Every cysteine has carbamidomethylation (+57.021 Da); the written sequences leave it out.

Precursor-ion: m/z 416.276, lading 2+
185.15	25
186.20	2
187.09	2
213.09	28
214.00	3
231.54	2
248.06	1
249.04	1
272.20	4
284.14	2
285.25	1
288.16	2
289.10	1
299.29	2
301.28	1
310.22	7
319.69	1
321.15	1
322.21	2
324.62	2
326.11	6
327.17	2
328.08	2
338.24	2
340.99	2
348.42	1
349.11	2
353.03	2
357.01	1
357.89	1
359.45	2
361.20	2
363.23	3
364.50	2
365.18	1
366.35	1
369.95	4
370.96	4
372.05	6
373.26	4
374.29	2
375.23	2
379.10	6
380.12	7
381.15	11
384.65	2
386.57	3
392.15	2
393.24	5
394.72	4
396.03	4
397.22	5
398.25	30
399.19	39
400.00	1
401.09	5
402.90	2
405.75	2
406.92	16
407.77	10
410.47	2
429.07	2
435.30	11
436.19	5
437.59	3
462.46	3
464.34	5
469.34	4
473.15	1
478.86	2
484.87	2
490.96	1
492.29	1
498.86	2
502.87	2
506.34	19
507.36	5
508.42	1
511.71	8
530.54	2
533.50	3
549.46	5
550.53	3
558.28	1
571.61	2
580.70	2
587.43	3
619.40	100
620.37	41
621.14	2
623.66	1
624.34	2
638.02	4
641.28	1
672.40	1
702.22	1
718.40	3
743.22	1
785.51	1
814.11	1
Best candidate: LVLAFLR (0.45); or IVLAFIR (0.45)
Leucine and isoleucine cannot be told apart here.
Annotation, taking the likeliest candidate: 185.15 [a2]; 213.09 [b2]; 288.16 [y2]; 326.11 [b3]; 397.22 [b4]; 406.92 [precursor-H2O++]; 435.30 [y3]; 506.34 [y4]; 507.36 [y4 iso1]; 619.40 [y5]; 620.37 [y5 iso1]; 718.40 [y6]

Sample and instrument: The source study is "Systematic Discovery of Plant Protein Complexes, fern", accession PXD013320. The sample comes from Ceratopteris richardii. Recorded for this sample: run type: fraction series; material: frond extract; extract: native extract, size exclusion chromatography. Enzyme used for proteolysis: trypsin. The instrument used was Orbitrap Fusion. Expect fragment mass errors of up to 0.5 m/z.